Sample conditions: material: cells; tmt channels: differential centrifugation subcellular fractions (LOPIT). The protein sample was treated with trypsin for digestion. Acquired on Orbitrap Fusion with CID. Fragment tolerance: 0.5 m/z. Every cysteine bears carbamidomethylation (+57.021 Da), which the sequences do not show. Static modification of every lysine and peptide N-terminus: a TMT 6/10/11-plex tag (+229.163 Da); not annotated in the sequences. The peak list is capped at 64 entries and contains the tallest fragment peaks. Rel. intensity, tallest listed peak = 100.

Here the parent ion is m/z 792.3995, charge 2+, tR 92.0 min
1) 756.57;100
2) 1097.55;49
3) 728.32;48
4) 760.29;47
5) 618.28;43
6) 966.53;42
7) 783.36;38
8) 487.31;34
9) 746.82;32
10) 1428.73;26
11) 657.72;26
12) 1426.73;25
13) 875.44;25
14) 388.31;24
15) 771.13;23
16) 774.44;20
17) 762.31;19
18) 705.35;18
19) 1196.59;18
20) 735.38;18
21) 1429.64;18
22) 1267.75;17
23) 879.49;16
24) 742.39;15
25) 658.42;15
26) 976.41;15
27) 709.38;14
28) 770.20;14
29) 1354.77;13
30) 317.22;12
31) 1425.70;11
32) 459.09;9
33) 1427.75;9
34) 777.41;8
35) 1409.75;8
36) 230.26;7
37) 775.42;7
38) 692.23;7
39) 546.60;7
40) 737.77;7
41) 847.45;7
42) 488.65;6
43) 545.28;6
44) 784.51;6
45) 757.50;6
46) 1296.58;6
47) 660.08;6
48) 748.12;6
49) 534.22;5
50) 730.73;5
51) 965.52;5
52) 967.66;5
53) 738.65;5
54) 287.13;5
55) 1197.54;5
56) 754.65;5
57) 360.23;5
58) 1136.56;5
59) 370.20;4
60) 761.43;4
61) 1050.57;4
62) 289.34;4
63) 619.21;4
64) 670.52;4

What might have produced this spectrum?
SAVMSGITCCLR
Posterior probability: 99%

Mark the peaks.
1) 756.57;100 ?
2) 1097.55;49 y9
3) 728.32;48 ?
4) 760.29;47 ?
5) 618.28;43 b4
6) 966.53;42 y8
7) 783.36;38 parent-H2O++
8) 487.31;34 b3
9) 746.82;32 ?
10) 1428.73;26 ?
11) 657.72;26 ?
12) 1426.73;25 ?
13) 875.44;25 b7
14) 388.31;24 b2
15) 771.13;23 ?
16) 774.44;20 ?
17) 762.31;19 b6
18) 705.35;18 b5
19) 1196.59;18 y10
20) 735.38;18 ?
21) 1429.64;18 ?
22) 1267.75;17 y11
23) 879.49;16 y7
24) 742.39;15 ?
25) 658.42;15 ?
26) 976.41;15 b8
27) 709.38;14 y5
28) 770.20;14 ?
29) 1354.77;13 ?
30) 317.22;12 b1
31) 1425.70;11 ?
32) 459.09;9 ?
33) 1427.75;9 ?
34) 777.41;8 ?
35) 1409.75;8 b11
36) 230.26;7 ?
37) 775.42;7 ?
38) 692.23;7 y5-NH3
39) 546.60;7 ?
40) 737.77;7 ?
41) 847.45;7 a7
42) 488.65;6 ?
43) 545.28;6 ?
44) 784.51;6 ?
45) 757.50;6 ?
46) 1296.58;6 b10
47) 660.08;6 ?
48) 748.12;6 ?
49) 534.22;5 ?
50) 730.73;5 ?
51) 965.52;5 ?
52) 967.66;5 y8 iso1
53) 738.65;5 ?
54) 287.13;5 ?
55) 1197.54;5 y10 iso1
56) 754.65;5 ?
57) 360.23;5 a2
58) 1136.56;5 b9
59) 370.20;4 b2-H2O
60) 761.43;4 ?
61) 1050.57;4 ?
62) 289.34;4 a1
63) 619.21;4 b4 iso1
64) 670.52;4 ?

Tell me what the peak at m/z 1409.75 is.
The peak at m/z 1409.75 is b11: the first 11 residues (SAVMSGITCCL), charge 1+.

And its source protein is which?
Tubulin beta chain (PAPYR_744, A0ABQ8UUD6), residues 230 to 241; number of other genes with the same peptide: 1.